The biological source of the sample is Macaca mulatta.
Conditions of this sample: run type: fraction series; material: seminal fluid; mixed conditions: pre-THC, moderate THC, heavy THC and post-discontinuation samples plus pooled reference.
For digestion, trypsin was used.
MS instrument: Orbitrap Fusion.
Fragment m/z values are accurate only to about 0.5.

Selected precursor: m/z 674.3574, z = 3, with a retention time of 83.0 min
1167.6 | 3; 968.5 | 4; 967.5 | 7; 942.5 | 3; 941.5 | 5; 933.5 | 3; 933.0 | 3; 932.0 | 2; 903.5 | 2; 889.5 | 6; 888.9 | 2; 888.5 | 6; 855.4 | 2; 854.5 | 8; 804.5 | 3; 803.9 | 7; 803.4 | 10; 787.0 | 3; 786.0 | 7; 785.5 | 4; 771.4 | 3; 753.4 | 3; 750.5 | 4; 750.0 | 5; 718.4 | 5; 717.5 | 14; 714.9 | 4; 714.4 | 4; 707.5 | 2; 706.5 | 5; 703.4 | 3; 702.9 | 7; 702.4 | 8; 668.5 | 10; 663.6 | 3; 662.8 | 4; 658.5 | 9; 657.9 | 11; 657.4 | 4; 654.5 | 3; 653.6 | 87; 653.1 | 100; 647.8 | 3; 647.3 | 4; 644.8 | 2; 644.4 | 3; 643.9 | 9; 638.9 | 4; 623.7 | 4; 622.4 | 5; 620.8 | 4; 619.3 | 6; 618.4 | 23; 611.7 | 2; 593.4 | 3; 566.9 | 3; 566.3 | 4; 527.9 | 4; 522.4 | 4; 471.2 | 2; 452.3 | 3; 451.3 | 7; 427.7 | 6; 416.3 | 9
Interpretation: (tmtpro)-LGM(ox)MVDLSHVSDAVAR (confidence 0.80); alternatively (tmtpro)-LGMM(ox)VDLSHVSDAVAR (confidence 0.15)
The fragments leave the site open.
Protein's organism: Macaca mulatta
Measured neutral mass: 2020.050 Da
Peak annotations for the leading candidate: y4 416.3; y9++ 471.2; y10++ 527.9; y6 618.4; y6 isotope 619.3; b3 622.4; b9-H2O++ 643.9; b9++ 653.1; precursor-H2O+++ 668.5; b10++ 702.4; y7 717.5; y7 isotope 718.4; b4 753.4; b12++ 803.4; y8 854.5; y8 isotope 855.4; b14++ 888.5; y9 941.5; y9 isotope 942.5; b6 967.5; b6 isotope 968.5; b8 1167.6